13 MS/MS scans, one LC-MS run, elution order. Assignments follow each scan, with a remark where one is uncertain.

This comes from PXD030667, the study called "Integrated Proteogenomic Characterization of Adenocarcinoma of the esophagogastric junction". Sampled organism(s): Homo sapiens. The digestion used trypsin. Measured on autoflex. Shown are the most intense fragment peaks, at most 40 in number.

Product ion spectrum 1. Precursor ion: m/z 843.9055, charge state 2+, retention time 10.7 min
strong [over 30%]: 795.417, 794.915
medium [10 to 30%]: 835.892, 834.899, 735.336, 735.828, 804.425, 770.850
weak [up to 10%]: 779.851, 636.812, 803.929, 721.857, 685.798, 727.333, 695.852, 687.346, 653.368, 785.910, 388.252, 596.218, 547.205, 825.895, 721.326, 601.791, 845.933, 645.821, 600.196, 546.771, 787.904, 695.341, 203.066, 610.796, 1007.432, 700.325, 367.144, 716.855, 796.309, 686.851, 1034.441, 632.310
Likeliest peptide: RGS[Phospho]NTTSHLHQAVAK, 0.75; RGSNT[Phospho]TSHLHQAVAK, 0.15; RGSNTTS[Phospho]HLHQAVAK, 0.05
From protein: Cytochrome b-c1 complex subunit 2, mitochondrial (UQCRC2, P22695)
Peak identities (top candidate):
388.252	y(4)
653.368	y(6)
596.218	b(5)
1034.441	b(9)
685.798	b(12)^2+
735.336	b(13)^2+
770.850	b(14)^2+
716.855	y(14)-98^2+
636.812	b(12)-98^2+
721.857	b(14)-98^2+
794.915	precursor-98^2+
834.899	precursor-18^2+
795.417	precursor-98^2+ M+1

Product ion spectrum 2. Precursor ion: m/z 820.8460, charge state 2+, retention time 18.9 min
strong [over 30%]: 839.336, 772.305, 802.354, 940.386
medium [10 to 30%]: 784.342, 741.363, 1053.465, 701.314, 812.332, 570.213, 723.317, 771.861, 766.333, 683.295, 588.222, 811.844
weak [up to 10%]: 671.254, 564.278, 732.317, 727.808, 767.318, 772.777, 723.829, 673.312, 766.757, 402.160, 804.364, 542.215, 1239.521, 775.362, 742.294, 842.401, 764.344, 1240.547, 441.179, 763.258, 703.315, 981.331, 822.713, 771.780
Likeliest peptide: EGSQGELTPANSQS[Phospho]R, 0.55; EGSQGELTPANS[Phospho]QSR, 0.40
From protein: COP9 signalosome complex subunit 1 (GPS1, Q13098)
Peak identities (top candidate):
671.254	y(5)
742.294	y(6)
839.336	y(7)
940.386	y(8)
1053.465	y(9)
1239.521	y(11)
727.808	y(13)^2+
402.160	b(4)
588.222	b(6)
701.314	b(7)
802.354	b(8)
741.363	y(7)-98
842.401	y(8)-98
441.179	b(5)-18
570.213	b(6)-18
683.295	b(7)-18
784.342	b(8)-18
673.312	a(7)
771.861	precursor-98^2+
811.844	precursor-18^2+
812.332	precursor-17^2+

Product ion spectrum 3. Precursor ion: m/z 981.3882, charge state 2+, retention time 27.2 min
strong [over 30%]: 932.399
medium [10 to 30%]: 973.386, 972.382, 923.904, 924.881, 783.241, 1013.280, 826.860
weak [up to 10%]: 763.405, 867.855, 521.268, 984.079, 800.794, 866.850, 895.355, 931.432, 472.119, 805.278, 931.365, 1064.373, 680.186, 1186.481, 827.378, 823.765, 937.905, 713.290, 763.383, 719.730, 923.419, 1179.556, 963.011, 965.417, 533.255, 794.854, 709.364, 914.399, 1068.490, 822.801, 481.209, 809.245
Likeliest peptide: GGDRDS[Phospho]DDDSVLEATSSR, 0.90
Theoretical neutral mass: 1960.7647 Da
From protein: Fibrosin-1-like protein (FBRSL1, Q9HCM7)
Peak identities:
521.268	y(5)
763.405	y(7)
1179.556	y(11)
866.850	y(15)^2+
783.241	b(7)
1013.280	b(9)
932.399	precursor-98^2+
972.382	precursor-18^2+

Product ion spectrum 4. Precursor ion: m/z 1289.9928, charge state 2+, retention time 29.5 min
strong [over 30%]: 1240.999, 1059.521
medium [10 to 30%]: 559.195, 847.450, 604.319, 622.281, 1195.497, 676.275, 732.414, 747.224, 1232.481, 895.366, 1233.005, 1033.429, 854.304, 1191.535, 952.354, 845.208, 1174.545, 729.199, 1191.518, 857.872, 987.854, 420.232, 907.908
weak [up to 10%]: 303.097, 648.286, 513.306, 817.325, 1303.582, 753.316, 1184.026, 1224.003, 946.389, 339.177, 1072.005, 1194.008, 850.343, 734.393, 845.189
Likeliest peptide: SDTDTGVC[Carbamidomethyl]S[Phospho]GTDEDPDDKNAPFR, 0.55; SDTDTGVC[Carbamidomethyl]SGT[Phospho]DEDPDDKNAPFR, 0.30; another sequence or form, 0.15
From protein: WD repeat-containing protein 44 (WDR44, Q5JSH3)
Peak identities (top candidate):
604.319	y(5)
732.414	y(6)
847.450	y(7)
1059.521	y(9)
1174.545	y(10)
1303.582	y(11)
952.354	y(16)^2+
676.275	b(7)
559.195	b(6)-18
648.286	a(7)
1240.999	precursor-98^2+

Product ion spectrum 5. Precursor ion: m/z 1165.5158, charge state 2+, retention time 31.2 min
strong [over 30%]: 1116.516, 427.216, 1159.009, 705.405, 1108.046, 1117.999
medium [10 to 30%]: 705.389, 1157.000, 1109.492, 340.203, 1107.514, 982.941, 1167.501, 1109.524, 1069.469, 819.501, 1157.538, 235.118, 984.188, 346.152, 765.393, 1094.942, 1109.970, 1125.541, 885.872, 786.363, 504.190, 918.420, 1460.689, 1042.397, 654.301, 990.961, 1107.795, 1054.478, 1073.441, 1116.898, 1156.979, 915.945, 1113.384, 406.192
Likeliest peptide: HPEPVPEEGS[Phospho]EDELPPQVHK, 0.60; another sequence or form, 0.40
Peak identities:
705.405	y(6)
885.872	y(15)^2+
235.118	b(2)
786.363	b(7)
346.152	b(3)-18
1116.516	precursor-98^2+
1157.000	precursor-17^2+

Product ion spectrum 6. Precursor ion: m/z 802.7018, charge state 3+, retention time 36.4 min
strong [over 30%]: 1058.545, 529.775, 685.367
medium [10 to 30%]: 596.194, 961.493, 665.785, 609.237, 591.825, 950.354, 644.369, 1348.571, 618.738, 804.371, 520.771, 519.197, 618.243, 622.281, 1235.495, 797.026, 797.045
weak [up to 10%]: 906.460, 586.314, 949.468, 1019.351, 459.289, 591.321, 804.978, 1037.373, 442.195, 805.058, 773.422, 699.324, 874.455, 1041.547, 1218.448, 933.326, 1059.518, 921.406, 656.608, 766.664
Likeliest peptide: TTS[Phospho]PEPQESPTLPSTEGQVVNK, 0.70; T[Phospho]TSPEPQESPTLPSTEGQVVNK, 0.10; TT[Phospho]SPEPQESPTLPSTEGQVVNK, 0.10
From protein: Smoothelin (SMTN, P53814)
Peak identities (top candidate):
459.289	y(4)
644.369	y(6)
773.422	y(7)
874.455	y(8)
961.493	y(9)
1058.545	y(10)
529.775	y(10)^2+
586.314	y(11)^2+
685.367	y(13)^2+
596.194	b(5)
950.354	b(8)
1037.373	b(9)
1235.495	b(11)
1348.571	b(12)
520.771	y(10)-18^2+
933.326	b(8)-17
1019.351	b(9)-18
1218.448	b(11)-17
797.026	precursor-17^3+
442.195	internal-PQES

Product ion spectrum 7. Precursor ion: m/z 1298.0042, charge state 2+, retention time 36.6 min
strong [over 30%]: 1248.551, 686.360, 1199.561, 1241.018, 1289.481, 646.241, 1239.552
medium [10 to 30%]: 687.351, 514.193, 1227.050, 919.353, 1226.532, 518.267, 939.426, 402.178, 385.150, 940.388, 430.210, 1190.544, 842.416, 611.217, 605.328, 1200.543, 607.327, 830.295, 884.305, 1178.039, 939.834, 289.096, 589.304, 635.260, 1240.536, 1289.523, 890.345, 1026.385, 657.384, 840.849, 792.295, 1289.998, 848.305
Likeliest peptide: QC[Carbamidomethyl]LEDSDAGASNEYDSS[Phospho]PAAWNK, 0.75; QC[Carbamidomethyl]LEDSDAGASNEYDS[Phospho]SPAAWNK, 0.15
From protein: ATP-dependent DNA helicase Q1 (RECQL, P46063)
Peak identities (top candidate):
518.267	y(4)
589.304	y(5)
686.360	y(6)
940.388	y(8)
289.096	b(2)
402.178	b(3)
646.241	b(5)
848.305	b(7)
919.353	b(8)
430.210	y(3)-17
842.416	y(8)-98
385.150	b(3)-17
514.193	b(4)-17
830.295	b(7)-18
1289.481	precursor-17^2+

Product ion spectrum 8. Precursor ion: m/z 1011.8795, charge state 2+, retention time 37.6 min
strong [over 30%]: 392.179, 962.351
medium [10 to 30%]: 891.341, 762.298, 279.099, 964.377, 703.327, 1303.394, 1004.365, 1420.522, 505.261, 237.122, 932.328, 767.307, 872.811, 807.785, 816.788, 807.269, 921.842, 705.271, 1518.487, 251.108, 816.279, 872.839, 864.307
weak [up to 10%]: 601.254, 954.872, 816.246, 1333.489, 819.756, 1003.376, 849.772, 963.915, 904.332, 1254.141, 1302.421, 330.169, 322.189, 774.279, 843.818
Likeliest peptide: DYLLSES[Phospho]EDEGDNDGER, 0.95; DYLLS[Phospho]ESEDEGDNDGER, 0.05
Theoretical neutral mass: 2021.7375 Da
From protein: U3 small nucleolar RNA-associated protein 14 homolog A (UTP14A, Q9BVJ6)
Peak identities (top candidate):
705.271	y(6)
762.298	y(7)
891.341	y(8)
1302.421	y(11)
1518.487	y(13)
816.279	y(14)^2+
872.839	y(15)^2+
279.099	b(2)
392.179	b(3)
505.261	b(4)
1333.489	y(12)-98
1420.522	y(13)-98
767.307	y(14)-98^2+
807.269	y(14)-18^2+
807.785	y(14)-17^2+
864.307	y(15)-17^2+
703.327	b(6)-18
1003.376	precursor-17^2+

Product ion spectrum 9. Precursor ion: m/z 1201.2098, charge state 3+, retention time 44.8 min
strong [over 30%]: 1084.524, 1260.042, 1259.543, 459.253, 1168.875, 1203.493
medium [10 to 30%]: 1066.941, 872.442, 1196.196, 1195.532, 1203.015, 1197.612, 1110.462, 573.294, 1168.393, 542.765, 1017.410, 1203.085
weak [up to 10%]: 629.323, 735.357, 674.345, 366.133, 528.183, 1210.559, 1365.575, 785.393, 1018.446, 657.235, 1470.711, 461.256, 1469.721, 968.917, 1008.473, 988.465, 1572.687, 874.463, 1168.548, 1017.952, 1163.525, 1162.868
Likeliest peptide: YTLENKEEGS[Phospho]LSDTEADAVSGQLPDPTTNPSAGK, 0.30; YTLENKEEGSLS[Phospho]DTEADAVSGQLPDPTTNPSAGK, 0.30; YT[Phospho]LENKEEGSLSDTEADAVSGQLPDPTTNPSAGK, 0.10; YTLENKEEGSLSDT[Phospho]EADAVSGQLPDPTTNPSAGK, 0.10; another sequence or form, 0.20
From protein: Leucine-rich repeat-containing protein 47 (LRRC47, Q8N1G4)
Peak identities (top candidate):
459.253	y(5)
573.294	y(6)
674.345	y(7)
872.442	y(9)
1084.524	y(11)
542.765	y(11)^2+
1197.612	y(12)
1469.721	y(15)
735.357	y(15)^2+
1017.410	b(18)^2+
1066.941	b(19)^2+
1110.462	b(20)^2+
1203.015	b(22)^2+
1259.543	b(23)^2+
1365.575	b(25)^2+
1017.952	b(19)-98^2+
1210.559	b(23)-98^2+
1168.548	precursor-98^3+
1195.532	precursor-17^3+
1018.446	b(19)-98^2+ M+1
1260.042	b(23)^2+ M+1

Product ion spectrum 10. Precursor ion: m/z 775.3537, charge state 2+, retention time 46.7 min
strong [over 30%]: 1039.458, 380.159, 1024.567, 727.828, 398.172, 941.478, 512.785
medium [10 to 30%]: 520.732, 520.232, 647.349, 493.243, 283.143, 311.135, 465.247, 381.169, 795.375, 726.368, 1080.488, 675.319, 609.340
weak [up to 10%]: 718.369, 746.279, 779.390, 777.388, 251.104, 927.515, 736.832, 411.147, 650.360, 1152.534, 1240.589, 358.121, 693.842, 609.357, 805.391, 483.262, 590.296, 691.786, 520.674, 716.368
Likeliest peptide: FYSLPQS[Phospho]PQQFK, 0.90
Theoretical neutral mass: 1548.7014 Da
From protein: Aspartate--tRNA ligase, mitochondrial (DARS2, Q6PI48)
Peak identities:
647.349	y(5)
1039.458	y(8)
520.232	y(8)^2+
1152.534	y(9)
311.135	b(2)
398.172	b(3)
716.368	y(6)-98
941.478	y(8)-98
380.159	b(3)-18
493.243	b(4)-18
590.296	b(5)-18
805.391	b(7)-98
283.143	a(2)
726.368	precursor-98^2+
251.104	internal-YS
746.279	internal-PQS[Phospho]PQQ
520.732	y(8)^2+ M+1

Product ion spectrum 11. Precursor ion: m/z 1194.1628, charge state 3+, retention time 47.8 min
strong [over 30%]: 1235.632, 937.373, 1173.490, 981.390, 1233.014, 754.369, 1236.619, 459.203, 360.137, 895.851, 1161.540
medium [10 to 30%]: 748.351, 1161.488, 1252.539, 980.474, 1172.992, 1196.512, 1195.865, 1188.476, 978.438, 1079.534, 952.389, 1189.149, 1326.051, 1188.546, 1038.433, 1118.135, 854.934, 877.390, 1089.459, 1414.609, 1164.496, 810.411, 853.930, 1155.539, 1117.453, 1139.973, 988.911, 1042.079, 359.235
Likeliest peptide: TEEVQDDNWGETTTAITGTSEHS[Phospho]IS[Phospho]QEDIAR, 0.25; TEEVQDDNWGETTTAITGTS[Phospho]EHSIS[Phospho]QEDIAR, 0.10; TEEVQDDNWGETTTAIT[Phospho]GTSEHSIS[Phospho]QEDIAR, 0.05; TEEVQDDNWGETTTAITGTS[Phospho]EHS[Phospho]ISQEDIAR, 0.05; another sequence or form, 0.55
Peak identities (top candidate):
359.235	y(3)
895.851	y(15)^2+
952.389	y(16)^2+
1038.433	y(18)^2+
360.137	b(3)
459.203	b(4)
1117.453	b(9)
1161.488	precursor-98^3+
1188.476	precursor-17^3+

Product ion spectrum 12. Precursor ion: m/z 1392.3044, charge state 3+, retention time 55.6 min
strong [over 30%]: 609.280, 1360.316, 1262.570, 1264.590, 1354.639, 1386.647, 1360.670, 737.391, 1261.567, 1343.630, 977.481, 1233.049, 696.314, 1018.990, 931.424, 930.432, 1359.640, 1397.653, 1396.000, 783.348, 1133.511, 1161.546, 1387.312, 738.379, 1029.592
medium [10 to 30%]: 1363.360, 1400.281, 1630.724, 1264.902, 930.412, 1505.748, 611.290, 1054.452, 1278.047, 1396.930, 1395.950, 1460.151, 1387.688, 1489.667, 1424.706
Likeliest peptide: LAEAPSPAPTPS[Phospho]PTPVEDLGPQTSTSPGRLS[Phospho]PDFAEELR, 0.10; LAEAPS[Phospho]PAPTPSPTPVEDLGPQTSTSPGRLS[Phospho]PDFAEELR, 0.10; LAEAPSPAPT[Phospho]PSPTPVEDLGPQTSTSPGRLS[Phospho]PDFAEELR, 0.05; another sequence or form, 0.75
Peak identities (top candidate):
737.391	b(8)
1397.653	b(14)
1359.640	precursor-98^3+
1386.647	precursor-17^3+

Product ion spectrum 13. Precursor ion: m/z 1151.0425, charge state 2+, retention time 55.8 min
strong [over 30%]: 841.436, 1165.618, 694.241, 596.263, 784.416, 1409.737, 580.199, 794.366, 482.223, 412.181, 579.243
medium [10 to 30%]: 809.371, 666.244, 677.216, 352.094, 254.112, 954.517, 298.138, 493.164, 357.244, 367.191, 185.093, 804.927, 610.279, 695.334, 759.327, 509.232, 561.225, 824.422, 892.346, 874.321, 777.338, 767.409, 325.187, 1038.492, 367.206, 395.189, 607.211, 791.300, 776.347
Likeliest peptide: S[Phospho]PSLDNPTPFPNLGPSENPLK, 0.65; SPS[Phospho]LDNPTPFPNLGPSENPLK, 0.30
From protein: Interferon regulatory factor 3 (IRF3, Q14653)
Peak identities (top candidate):
357.244	y(3)
784.416	y(7)
841.436	y(8)
954.517	y(9)
1165.618	y(11)
1409.737	y(13)
352.094	b(3)
580.199	b(5)
694.241	b(6)
791.300	b(7)
892.346	b(8)
824.422	y(8)-17
254.112	b(3)-98
367.191	b(4)-98
482.223	b(5)-98
596.263	b(6)-98
677.216	b(6)-17
794.366	b(8)-98
874.321	b(8)-18
1038.492	b(10)-98
666.244	a(6)
185.093	internal-PS
325.187	internal-PNL